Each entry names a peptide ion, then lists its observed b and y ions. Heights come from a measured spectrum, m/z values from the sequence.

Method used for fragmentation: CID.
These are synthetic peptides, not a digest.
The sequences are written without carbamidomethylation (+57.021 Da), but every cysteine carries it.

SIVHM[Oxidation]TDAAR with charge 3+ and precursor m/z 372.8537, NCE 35
159.100|1 y3^2+, 175.119|1 y1,
201.123|12 b2, 216.614|1 y4^2+,
219.129|1 b4^2+, 246.156|1 y2,
267.138|1 y5^2+, 292.647|1 b5^2+,
300.192|1 b3, 317.193|3 y3,
343.171|1 b6^2+, 400.684|3 b7^2+,
409.185|3 y7^2+, 432.220|1 y4,
436.203|1 b8^2+, 437.251|1 b4,
458.719|100 y8^2+, 471.721|3 b9^2+,
515.261|1 y9^2+, 533.268|1 y5,
584.286|1 b5, 680.303|1 y6,
685.334|1 b6, 800.361|1 b7,
817.362|1 y7, 871.398|1 b8

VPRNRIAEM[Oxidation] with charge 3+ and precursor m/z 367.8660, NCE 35
166.053|16 y1, 197.128|1 b2,
295.096|3 y2, 312.190|7 b5^2+,
318.163|1 y5^2+, 368.732|1 b6^2+,
375.184|1 y6^2+, 404.251|31 b7^2+,
453.235|2 y7^2+, 468.772|100 b8^2+,
479.217|1 y4, 501.761|31 y8^2+,
623.374|1 b5, 635.318|1 y5,
807.495|1 b7

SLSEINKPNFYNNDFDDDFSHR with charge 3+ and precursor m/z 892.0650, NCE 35
273.643|2 y4^2+, 288.155|2 b3,
312.178|8 y2, 331.156|5 y5^2+,
388.670|10 y6^2+, 399.210|24 y3,
417.198|7 b4, 435.240|1 b8^2+,
446.183|3 y7^2+, 492.261|3 b9^2+,
519.717|19 y8^2+, 530.282|10 b5,
546.278|31 y4, 565.796|2 b10^2+,
577.231|7 y9^2+, 634.252|15 y10^2+,
644.325|11 b6, 647.327|3 b11^2+,
661.305|32 y5, 691.274|18 y11^2+,
704.349|4 b12^2+, 761.370|9 b13^2+,
772.420|18 b7, 772.805|18 y12^2+,
776.332|33 y6, 818.884|5 b14^2+,
846.340|17 y13^2+, 869.473|6 b8,
903.361|3 y14^2+, 951.888|100 y15^2+,
983.516|10 b9, 1007.445|12 b17^2+,
1015.935|11 y16^2+, 1038.427|38 y8,
1064.958|31 b18^2+, 1072.956|75 y17^2+,
1129.499|51 y18^2+, 1130.584|50 b10,
1138.493|5 b19^2+, 1153.454|19 y9,
1194.020|6 y19^2+, 1237.536|94 y20^2+,
1250.538|8 b21^2+, 1267.497|17 y10,
1293.647|10 b11, 1381.540|14 y11,
1407.690|4 b12, 1521.733|2 b13,
1544.604|4 y12, 1636.760|5 b14,
1691.672|1 y13, 1783.829|1 b15,
1805.715|1 y14, 1898.856|1 b16,
1902.768|2 y15